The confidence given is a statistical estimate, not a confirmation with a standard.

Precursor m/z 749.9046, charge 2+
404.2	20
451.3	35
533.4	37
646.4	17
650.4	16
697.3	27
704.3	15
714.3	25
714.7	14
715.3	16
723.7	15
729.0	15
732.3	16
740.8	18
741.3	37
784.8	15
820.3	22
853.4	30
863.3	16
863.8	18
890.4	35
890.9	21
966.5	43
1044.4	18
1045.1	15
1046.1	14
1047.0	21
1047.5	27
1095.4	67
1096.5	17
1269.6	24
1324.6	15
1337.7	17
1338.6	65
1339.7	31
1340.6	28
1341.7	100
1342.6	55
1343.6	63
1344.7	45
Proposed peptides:
#1 (tmtpro)-VEIGC(cam)YQGLR - 0.99
Elemental formula: C59[13C]7H108N16[15N]2O19S | Taxon: Streptomyces formicae | Measured neutral mass: 1497.795 Da | Order not fixed by the main ion series: G4-C5, Y6-L9
Fragment assignments: 404.2 (b1) | 533.4 (b2) | 646.4 (b3) | 741.3 (prec-H2O²⁺) | 853.4 (y7) | 863.3 (b5) | 966.5 (y8) | 1095.4 (y9) | 1096.5 (y9 iso1) | 1324.6 (b9)

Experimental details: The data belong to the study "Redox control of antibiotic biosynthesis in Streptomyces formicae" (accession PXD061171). The sample was obtained from Streptomyces formicae. Conditions of this sample: material: whole-cell biomass; medium: SFM agar; time: 5 days growth. Proteins were cut into peptides with trypsin. These are CID spectra acquired on Orbitrap Eclipse. Fragment tolerance: 0.5 m/z.